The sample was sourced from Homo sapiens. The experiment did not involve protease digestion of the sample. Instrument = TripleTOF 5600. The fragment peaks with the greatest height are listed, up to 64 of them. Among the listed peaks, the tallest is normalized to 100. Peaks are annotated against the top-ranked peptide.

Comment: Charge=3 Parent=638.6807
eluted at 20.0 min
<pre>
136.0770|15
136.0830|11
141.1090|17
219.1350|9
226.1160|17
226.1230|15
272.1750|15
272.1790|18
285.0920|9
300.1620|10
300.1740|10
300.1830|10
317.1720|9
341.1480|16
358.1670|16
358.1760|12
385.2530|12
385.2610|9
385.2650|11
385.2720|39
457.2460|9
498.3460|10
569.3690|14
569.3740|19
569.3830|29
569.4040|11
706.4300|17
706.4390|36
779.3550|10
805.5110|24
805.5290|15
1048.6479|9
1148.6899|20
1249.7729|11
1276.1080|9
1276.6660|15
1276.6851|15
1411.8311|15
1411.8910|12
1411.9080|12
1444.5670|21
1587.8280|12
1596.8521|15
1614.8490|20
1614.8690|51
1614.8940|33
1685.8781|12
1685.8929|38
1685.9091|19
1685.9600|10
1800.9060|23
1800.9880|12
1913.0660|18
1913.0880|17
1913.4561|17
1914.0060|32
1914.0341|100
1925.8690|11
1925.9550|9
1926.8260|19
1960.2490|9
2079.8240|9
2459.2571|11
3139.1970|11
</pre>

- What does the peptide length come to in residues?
  The peptide is 16 residues long.

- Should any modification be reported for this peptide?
  No.

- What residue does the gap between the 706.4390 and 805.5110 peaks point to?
  Spacing 99.0720 -> valine (V), residue mass 99.0684.

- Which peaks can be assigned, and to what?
  1914.0341 is precursor, 1614.8690 is y14, 706.4390 is y6, 805.5110 is y7, 1800.9060 is y15, 1148.6899 is y10, 569.3740 is y5, 136.0770 is Imm-Y, 1596.8521 is y14-H2O, 272.1750 is a2, 385.2530 is y3, 1249.7729 is y11, 300.1740 is b2, 498.3460 is y4

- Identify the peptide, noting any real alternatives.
  IWDSYTTNKVHAIPLR 0.99

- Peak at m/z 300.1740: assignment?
  m/z 300.1740 is due to b2, that is, the first 2 residues (IW), charge 1+.

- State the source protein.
  Guanine nucleotide-binding protein G(I)/G(S)/G(T) subunit beta-2 (GNB2, P62879), residues 81 to 96 (not unique: other genes encoding it, 1).